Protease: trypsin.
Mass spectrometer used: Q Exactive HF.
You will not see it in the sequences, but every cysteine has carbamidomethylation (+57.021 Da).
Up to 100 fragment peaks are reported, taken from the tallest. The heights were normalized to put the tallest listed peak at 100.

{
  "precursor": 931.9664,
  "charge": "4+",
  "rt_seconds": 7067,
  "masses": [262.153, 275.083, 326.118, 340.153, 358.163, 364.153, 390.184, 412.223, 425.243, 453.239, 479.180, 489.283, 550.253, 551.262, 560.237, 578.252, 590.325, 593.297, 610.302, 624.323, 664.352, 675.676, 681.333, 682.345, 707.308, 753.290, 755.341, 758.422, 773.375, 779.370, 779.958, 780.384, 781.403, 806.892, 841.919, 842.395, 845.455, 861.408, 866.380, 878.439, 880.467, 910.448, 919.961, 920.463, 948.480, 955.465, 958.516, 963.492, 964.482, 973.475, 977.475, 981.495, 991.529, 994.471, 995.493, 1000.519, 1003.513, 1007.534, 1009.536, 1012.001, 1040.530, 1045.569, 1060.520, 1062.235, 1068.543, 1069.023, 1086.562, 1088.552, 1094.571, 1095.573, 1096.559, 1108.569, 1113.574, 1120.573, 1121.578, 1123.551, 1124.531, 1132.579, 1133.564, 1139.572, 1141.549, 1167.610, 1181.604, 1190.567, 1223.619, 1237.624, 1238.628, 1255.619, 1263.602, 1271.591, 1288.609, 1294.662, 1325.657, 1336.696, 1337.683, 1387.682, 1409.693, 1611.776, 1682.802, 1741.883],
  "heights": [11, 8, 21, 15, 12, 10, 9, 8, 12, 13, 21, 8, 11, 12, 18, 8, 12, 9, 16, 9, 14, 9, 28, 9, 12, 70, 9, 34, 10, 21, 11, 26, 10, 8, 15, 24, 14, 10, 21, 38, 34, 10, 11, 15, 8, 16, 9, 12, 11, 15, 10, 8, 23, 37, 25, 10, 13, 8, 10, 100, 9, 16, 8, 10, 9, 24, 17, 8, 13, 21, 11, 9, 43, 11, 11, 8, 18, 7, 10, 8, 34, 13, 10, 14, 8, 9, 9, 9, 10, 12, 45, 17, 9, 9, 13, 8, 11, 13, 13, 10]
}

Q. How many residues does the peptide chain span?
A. 34 amino acid residues.

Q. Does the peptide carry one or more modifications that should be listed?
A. No, none to report.

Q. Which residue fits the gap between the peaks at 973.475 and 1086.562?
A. A difference of 113.087 is observed; it matches leucine or isoleucine (L/I), residue mass 113.084.

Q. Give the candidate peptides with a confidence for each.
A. {"ELDLCAASLLLFNQNPSGVATTDAEVDKQCGFLK": 0.99}

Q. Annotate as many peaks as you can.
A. 624.323: y_5 | 880.467: y_7 | 995.493: y_8 | 1094.571: y_9 | 1223.619: y_10 | 1294.662: y_11 | 1409.693: y_12 | 1611.776: y_14 | 1682.802: y_15 | 841.919: y_15++ | 919.961: y_17++ | 963.492: y_18++ | 1012.001: y_19++ | 1069.023: y_20++ | 1263.602: y_23++ | 1741.883: y_32++ | 358.163: b_3 | 973.475: b_9 | 1086.562: b_10 | 1060.520: y_20-NH3++ | 1124.531: y_21-NH3++ | 340.153: b_3-H2O | 453.239: b_4-H2O | 755.341: b_7-H2O | 842.395: b_8-H2O | 955.465: b_9-H2O | 1068.543: b_10-H2O | 390.184: internal FNQ | 412.223: internal PSGVA | 920.463: y_17++ iso1

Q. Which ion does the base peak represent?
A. Identity of m/z 1012.001: y_19++ - the last 19 residues (PSGVATTDAEVDKQCGFLK), charge 2+.

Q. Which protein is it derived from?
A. Putative salivary protein (8037993, Q4PN05, Ixodes scapularis), residues 27 to 60.